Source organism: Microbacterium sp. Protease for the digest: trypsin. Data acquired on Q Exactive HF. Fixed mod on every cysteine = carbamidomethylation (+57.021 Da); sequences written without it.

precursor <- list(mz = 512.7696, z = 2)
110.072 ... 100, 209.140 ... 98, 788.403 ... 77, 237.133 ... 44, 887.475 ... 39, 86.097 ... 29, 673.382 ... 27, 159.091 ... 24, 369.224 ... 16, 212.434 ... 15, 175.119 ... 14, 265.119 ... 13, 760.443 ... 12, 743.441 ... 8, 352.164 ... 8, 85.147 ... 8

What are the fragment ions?
86.097: immonium L/I
110.072: immonium H
159.091: immonium W
175.119: y1
209.140: a2
237.133: b2
352.164: b3
673.382: y6
788.403: y7
887.475: y8

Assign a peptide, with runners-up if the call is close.
HVN[Deamidated]GAWLAR (99%)

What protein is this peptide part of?
Peptidase M13 (F6W70_01225, A0AAD3X4Q1, Microbacterium maritypicum), residues 27 to 35; it is shared, with other genes numbering 3.

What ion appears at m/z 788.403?
For m/z 788.403, the assignment is y7: the last 7 residues (NGAWLAR), charge 1+.